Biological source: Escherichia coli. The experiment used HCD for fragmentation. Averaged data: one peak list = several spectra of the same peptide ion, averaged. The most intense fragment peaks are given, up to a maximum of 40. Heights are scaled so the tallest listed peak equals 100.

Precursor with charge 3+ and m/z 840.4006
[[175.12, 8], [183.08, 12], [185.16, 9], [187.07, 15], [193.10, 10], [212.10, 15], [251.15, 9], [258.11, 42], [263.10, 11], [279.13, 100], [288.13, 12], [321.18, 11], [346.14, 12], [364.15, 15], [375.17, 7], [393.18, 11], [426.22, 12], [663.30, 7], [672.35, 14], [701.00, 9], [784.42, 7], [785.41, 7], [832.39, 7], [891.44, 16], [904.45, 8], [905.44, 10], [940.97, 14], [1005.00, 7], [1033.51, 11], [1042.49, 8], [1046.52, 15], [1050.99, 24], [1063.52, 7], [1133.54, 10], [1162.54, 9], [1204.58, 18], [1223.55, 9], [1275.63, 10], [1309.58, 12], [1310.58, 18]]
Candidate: YVEVHRPLSAEEQQN[Deamidated]VQTMPY
Assignment confidence: likely
Other candidates: YVEVHRPLSAEEQ[Deamidated]QNVQTMPY (unlikely); YVEVHRPLSAEEQQ[Deamidated]NVQTMPY (unlikely)
Protein match: Probable L,D-transpeptidase YnhG (ynhG, P76193)
Fragment annotation, taking the likeliest candidate: 279.13 is y2 | 784.42 is b6 | 891.44 is b15++ | 940.97 is b16++ | 1005.00 is b17++ | 1046.52 is b18-H2O++